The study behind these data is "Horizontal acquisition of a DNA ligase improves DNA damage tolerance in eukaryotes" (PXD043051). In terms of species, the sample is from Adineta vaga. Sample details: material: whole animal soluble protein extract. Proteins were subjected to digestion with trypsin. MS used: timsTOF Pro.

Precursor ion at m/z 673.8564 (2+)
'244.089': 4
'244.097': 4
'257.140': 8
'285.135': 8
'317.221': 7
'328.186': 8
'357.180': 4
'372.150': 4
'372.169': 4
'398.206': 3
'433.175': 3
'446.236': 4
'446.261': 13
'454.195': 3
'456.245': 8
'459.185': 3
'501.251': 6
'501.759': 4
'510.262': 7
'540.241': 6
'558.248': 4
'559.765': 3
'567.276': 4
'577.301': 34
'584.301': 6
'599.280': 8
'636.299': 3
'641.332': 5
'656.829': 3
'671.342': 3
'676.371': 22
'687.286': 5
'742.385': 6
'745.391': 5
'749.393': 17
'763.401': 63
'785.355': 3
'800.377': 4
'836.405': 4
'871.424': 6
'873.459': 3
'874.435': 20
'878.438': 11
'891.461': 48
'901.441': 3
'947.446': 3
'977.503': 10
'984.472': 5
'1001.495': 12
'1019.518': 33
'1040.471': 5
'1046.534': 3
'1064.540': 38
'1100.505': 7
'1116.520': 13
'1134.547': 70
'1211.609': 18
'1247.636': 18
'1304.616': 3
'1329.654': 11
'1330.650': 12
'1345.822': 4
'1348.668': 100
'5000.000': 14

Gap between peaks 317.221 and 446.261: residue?
Gap: 129.040 | Match: glutamate (E) | Residue mass: 129.043

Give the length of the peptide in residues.
Number of residues: 12.

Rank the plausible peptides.
VLDQQSVMEGLK, 99%

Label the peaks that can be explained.
y10 (1134.55), y7 (763.40), y8 (891.46), y5 (577.30), y9 (1019.52), y6 (676.37), y8-NH3 (874.44), y11 (1247.64), y4 (446.26), b3 (328.19), b4 (456.25), y3 (317.22), y9++ (510.26), b5 (584.30), y7-H2O (745.39), b5-NH3 (567.28), y8++ (446.24), int(DQQ) (372.15), b8 (901.44), b6 (671.34), int(DQQS) (459.19), y8-H2O (873.46)

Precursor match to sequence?
+5.3 ppm, based on a calculated m/z of 673.8529.